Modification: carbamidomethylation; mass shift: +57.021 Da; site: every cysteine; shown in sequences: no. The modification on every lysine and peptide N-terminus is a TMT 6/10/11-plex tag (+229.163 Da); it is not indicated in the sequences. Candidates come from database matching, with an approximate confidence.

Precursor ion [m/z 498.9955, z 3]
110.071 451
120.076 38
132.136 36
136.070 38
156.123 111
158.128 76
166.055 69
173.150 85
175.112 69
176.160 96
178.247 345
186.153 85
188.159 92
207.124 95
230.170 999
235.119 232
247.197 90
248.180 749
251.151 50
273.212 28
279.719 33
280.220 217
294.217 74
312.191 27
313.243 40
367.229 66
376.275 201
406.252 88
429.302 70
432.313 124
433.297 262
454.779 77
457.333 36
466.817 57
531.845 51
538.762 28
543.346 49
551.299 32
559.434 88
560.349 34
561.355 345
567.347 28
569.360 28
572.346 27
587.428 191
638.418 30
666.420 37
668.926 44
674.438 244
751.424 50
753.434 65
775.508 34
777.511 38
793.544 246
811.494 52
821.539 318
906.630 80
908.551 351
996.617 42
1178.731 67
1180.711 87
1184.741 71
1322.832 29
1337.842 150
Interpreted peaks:
376.275: y1
433.297: y2
561.355: y3
674.438: y4
811.494: y5
406.252: y5++
908.551: y6
454.779: y6++
587.428: b1
294.217: b1++
821.539: b3
531.845: b5++
560.349: b6++
543.346: y3-H2O
559.434: a1
793.544: a3
110.071: imm(H)
230.170: intact tag
Peptide call: KPHLQGK, 99%
Elemental formula: C60[13C]12H122N15[15N]3O15 | Theoretical neutral mass: 1493.9651 Da | Cleavages seen: 6 of 6 | Order not fixed by the main ion series: none

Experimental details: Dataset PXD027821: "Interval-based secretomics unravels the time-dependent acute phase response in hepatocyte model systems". Derived from Homo sapiens. Sample details: material: secretome (cell culture supernatant). Digestion of the proteins employed trypsin. Spectra were acquired on Q Exactive.